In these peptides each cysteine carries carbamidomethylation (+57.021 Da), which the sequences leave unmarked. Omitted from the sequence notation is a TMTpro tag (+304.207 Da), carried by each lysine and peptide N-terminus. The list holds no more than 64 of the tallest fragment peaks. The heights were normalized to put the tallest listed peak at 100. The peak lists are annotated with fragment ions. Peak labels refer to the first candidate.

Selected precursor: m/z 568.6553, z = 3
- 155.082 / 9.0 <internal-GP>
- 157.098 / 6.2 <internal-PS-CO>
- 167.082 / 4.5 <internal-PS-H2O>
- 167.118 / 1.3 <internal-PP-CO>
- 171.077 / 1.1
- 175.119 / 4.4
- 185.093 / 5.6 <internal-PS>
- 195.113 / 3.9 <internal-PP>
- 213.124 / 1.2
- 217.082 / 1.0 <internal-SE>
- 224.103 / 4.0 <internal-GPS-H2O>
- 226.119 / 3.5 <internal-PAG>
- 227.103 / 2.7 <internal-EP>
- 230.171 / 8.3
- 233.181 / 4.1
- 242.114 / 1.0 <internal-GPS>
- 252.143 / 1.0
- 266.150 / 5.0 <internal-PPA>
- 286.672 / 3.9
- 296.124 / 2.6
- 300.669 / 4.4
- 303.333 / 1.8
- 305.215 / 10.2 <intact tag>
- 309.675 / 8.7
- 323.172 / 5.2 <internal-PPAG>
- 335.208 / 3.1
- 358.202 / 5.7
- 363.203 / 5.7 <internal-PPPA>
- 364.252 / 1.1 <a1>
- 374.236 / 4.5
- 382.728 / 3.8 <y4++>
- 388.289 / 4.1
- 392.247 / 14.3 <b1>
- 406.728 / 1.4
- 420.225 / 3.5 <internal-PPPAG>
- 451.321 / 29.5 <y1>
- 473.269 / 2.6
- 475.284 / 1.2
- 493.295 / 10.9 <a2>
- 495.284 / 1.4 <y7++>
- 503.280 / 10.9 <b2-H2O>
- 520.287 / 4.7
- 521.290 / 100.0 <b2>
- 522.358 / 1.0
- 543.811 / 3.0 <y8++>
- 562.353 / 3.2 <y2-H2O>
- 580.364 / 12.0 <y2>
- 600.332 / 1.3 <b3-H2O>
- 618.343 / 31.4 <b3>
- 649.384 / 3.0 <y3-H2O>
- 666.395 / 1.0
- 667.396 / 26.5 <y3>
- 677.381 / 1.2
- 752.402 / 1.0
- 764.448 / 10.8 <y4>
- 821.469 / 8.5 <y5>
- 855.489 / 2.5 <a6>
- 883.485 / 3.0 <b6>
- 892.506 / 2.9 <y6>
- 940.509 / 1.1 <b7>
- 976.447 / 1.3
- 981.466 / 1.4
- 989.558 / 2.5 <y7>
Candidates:
1) SEPPPAGPSEK (0.99)
Modified residues: only the fixed ones
Chemical formula: C63[13C]14H124N14[15N]4O24
Theoretical neutral mass: 1702.9387 Da
Cleavages seen: 10 of 10
From protein: SH3 and multiple ankyrin repeat domains protein 1 (Shank1, Q9WV48)
Position in protein: 1147-1157

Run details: Origin (species): Rattus norvegicus. Brain proteomes of two parental rat strains and 29 HXB/BXH recombinant inbred strains were profiled by TMT-based proteomics to map genetic regulation of protein expression. Runs are fractions of pooled TMT-labelled samples, so individual strains are mixed within each run. Sample details: material: whole brain. Peptides were generated by digestion with trypsin. Recorded with HCD fragmentation (instrument: Orbitrap Fusion).